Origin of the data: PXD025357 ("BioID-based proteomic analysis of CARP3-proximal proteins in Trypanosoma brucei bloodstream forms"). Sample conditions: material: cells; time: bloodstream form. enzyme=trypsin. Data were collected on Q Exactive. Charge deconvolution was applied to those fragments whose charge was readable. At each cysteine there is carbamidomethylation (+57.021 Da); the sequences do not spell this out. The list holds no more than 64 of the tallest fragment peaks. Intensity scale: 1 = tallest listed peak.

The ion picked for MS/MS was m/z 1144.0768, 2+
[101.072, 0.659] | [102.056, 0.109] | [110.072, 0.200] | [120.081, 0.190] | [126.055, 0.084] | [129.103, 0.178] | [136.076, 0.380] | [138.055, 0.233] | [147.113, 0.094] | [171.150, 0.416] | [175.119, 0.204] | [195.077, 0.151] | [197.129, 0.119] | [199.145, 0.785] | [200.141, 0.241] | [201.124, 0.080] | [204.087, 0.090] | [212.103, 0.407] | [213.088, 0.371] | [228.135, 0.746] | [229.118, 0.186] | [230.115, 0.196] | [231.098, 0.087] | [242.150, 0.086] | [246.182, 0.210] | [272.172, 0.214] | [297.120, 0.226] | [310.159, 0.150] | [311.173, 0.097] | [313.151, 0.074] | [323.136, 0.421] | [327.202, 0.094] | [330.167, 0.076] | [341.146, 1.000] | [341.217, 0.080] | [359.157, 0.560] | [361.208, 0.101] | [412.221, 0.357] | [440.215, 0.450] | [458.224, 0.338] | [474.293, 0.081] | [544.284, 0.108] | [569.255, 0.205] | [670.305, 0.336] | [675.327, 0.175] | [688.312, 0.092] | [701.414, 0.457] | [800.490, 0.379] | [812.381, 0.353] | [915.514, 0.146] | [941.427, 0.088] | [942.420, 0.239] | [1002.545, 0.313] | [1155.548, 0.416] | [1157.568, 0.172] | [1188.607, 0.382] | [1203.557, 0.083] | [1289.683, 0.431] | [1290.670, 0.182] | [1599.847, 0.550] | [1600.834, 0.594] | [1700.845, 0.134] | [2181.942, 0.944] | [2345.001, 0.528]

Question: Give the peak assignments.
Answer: [(147.113, "y1"), (246.182, "y2"), (361.208, "y3"), (474.293, "y4"), (701.414, "y7"), (800.490, "y8"), (915.514, "y9"), (1002.545, "y10"), (1289.683, "y12"), (1599.847, "y15"), (231.098, "b2"), (359.157, "b3"), (458.224, "b4"), (688.312, "b6"), (129.103, "y1-H2O"), (213.088, "b2-H2O"), (341.146, "b3-H2O"), (440.215, "b4-H2O"), (569.255, "b5-H2O"), (670.305, "b6-H2O"), (102.056, "a1"), (228.135, "int(GGL)"), (311.173, "int(PNV)"), (313.151, "int(TPN)"), (327.202, "int(VGGL)"), (330.167, "int(VET)"), (341.217, "int(GGLL)"), (412.221, "int(TPNV)"), (101.072, "Imm-Q")]

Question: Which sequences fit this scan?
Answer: ETQVETPNVTWSDVGGLLDVK [almost certain, 99%]